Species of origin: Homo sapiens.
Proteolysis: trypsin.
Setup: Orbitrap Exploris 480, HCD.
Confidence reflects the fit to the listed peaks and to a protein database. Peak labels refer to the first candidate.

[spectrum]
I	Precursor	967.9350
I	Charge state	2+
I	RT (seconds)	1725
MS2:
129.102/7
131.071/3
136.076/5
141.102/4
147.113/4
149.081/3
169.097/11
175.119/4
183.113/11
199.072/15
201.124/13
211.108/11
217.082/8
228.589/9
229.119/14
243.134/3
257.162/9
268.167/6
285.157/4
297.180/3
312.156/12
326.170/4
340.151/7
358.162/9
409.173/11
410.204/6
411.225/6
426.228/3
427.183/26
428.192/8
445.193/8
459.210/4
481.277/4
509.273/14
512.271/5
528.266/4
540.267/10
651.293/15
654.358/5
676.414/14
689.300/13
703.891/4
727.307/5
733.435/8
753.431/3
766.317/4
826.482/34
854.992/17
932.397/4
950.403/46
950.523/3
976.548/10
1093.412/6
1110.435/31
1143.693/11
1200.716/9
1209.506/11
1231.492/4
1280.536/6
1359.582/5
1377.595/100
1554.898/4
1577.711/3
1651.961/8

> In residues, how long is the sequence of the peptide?
Its length is 17 residues.

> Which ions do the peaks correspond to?
147.11: y(1), 651.29: y(5), 766.32: y(6), 950.40: y(8), 1110.44: y(9), 1209.51: y(10), 1280.54: y(11), 1377.60: y(12), 689.30: y(12)^2+, 1577.71: y(14), 229.12: b(2), 358.16: b(3), 445.19: b(4), 129.10: y(1)-H2O, 932.40: y(8)-H2O, 1093.41: y(9)-NH3, 1359.58: y(12)-H2O, 211.11: b(2)-H2O, 340.15: b(3)-H2O, 427.18: b(4)-H2O, 540.27: b(5)-H2O, 201.12: a(2), 141.10: internal-PA-CO, 169.10: internal-PA, 199.07: internal-ES-H2O, 217.08: internal-ES, 268.17: internal-PAV

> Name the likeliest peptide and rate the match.
EVESLPAVC(cam)PSDGC(cam)TWK
Confidence: secure

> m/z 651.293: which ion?
Identity of m/z 651.293: y(5) - the last 5 residues (GCTWK), charge 1+.

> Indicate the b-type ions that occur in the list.
b2, b3 and b4.

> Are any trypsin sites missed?
No.

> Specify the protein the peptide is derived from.
TNF receptor-associated factor 2 (TRAF2, Q12933), residues 99 to 115.